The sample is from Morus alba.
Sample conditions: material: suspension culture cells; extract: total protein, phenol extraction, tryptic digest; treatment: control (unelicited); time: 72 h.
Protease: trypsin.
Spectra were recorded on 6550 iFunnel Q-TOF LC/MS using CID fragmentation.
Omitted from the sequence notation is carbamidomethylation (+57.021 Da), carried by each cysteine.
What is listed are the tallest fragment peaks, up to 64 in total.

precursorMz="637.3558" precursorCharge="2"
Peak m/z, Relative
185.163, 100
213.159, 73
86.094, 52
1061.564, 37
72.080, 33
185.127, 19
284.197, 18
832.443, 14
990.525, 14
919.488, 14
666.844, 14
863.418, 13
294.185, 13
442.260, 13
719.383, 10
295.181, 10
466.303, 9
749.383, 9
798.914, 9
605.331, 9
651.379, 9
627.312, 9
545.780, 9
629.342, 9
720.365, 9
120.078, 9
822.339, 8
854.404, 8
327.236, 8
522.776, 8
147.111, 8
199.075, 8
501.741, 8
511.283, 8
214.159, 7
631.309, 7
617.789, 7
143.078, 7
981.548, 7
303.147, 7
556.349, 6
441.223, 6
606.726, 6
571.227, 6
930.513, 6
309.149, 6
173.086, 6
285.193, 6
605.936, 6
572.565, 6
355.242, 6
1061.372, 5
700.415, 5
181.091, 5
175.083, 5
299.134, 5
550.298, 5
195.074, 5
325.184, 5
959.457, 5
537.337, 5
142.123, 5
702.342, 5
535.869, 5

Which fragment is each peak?
147.111  y1 +K
294.185  y2 +F
605.331  y5 +PVD
719.383  y6 +N
832.443  y7 +L
919.488  y8 +S
990.525  y9 +A
1061.564  y10 +A
213.159  b2 +VI
284.197  b3 +A
442.260  b5 +AS
702.342  y6-NH3
522.776  y10-NH3²⁺
537.337  b6-H2O
651.379  b7-H2O
185.163  a2
185.127  internal-IA
325.184  internal-LNP
72.080  immonium V
86.094  immonium L/I

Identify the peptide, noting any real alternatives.
VIAASLNPVDFK (90%)

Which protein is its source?
Quinone oxidoreductase-like protein (L484_020496, W9S0J5, Morus notabilis), residues 49 to 60.

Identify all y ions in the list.
y1, y2, y5, y6, y7, y8, y9 and y10.

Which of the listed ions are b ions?
b2, b3 and b5.

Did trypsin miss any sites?
No missed cleavages.